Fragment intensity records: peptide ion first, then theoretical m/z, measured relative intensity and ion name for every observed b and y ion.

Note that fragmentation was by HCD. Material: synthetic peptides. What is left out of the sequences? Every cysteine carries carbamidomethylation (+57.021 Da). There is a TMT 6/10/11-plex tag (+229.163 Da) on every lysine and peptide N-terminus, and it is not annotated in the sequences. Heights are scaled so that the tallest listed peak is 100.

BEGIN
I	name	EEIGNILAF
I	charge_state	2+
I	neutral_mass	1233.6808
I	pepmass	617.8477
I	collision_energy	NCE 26
m/z,intensità,assegnazione
166.086,8.0,y(1)
237.123,15.0,y(2)
350.207,1.0,y(3)
488.255,2.0,b(2)
601.339,6.0,b(3)
658.361,3.0,b(4)
772.404,82.0,b(5)
885.488,100.0,b(6)
998.572,33.0,b(7)
1069.609,6.0,b(8)
END

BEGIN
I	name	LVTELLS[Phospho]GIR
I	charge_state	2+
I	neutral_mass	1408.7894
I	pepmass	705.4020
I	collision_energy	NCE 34
m/z,intensità,assegnazione
175.119,76.0,y(1)
288.203,5.0,y(2)
343.254,100.0,b(1)
345.224,75.0,y(3)
442.323,58.0,b(2)
543.370,20.0,b(3)
672.413,76.0,b(4)
785.497,44.0,b(5)
898.581,16.0,b(6)
END

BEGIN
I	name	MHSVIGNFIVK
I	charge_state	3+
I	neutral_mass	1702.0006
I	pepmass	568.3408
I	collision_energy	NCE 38
m/z,intensità,assegnazione
249.638,10.0,b(2)++
293.154,36.0,b(3)++
342.689,27.0,b(4)++
361.211,8.0,b(1)
376.276,60.0,y(1)
399.231,10.0,b(5)++
427.741,17.0,b(6)++
475.344,100.0,y(2)
484.763,23.0,b(7)++
498.270,15.0,b(2)
558.297,14.0,b(8)++
585.302,30.0,b(3)
588.428,36.0,y(3)
684.370,25.0,b(4)
735.497,8.0,y(4)
797.454,8.0,b(5)
849.540,3.0,y(5)
854.476,4.0,b(6)
906.561,8.0,y(6)
968.518,8.0,b(7)
1019.645,1.0,y(7)
1115.587,2.0,b(8)
END